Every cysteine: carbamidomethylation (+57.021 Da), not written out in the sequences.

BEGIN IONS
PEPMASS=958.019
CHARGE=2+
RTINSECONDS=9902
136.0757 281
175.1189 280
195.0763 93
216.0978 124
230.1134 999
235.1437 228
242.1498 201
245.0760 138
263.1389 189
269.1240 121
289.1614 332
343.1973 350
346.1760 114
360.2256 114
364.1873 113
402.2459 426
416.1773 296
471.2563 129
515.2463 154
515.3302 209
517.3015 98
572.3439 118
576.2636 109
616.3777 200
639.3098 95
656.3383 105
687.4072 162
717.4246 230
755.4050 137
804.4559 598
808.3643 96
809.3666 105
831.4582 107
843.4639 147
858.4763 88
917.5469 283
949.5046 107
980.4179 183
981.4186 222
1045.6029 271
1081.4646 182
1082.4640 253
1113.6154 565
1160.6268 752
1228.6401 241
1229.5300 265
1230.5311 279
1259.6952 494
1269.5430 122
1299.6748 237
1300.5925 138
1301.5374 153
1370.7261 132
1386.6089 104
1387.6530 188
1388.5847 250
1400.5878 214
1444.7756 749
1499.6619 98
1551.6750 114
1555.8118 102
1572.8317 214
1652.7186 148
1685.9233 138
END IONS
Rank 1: TQLQGQVDQLSTTIINR [high, 99%]
Share of listed intensity explained: 53%; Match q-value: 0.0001; Observed mass: 1914.023 Da; Residues the ladder does not order: T1-Q2, G5-Q6
Annotated peaks: 230.1134 is b2; 1160.6268 is y10; 1444.7756 is y13; 804.4559 is y7; 1259.6952 is y11; 402.2459 is y3; 343.1973 is b3; 289.1614 is y2; 917.5469 is y8; 175.1189 is y1; 1045.6029 is y9; 717.4246 is y6; 1572.8317 is y14; 515.3302 is y4; 242.1498 is internal QL; 616.3777 is y5; 843.4639 is y15^2; 1685.9233 is y15; 755.4050 is b7; 1370.7261 is y12-NH3; 471.2563 is b4; 949.5046 is p-NH3^2; 656.3383 is b6; 1555.8118 is y14-NH3; 639.3098 is b6-NH3
Probable co-eluting peptide: DEASGSAADPESIGIELAGK [z=2] - 245.0760 is b2; 517.3015 is y5; 687.4072 is y7; 1113.6154 is y11; 1228.6401 is y12; 1299.6748 is y13

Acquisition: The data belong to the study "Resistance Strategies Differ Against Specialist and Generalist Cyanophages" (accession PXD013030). Experimental condition: organism: Synechococcus; treatment: cyanophage infection. The digest was prepared with trypsin. Instrument: Q Exactive (fragmentation by HCD).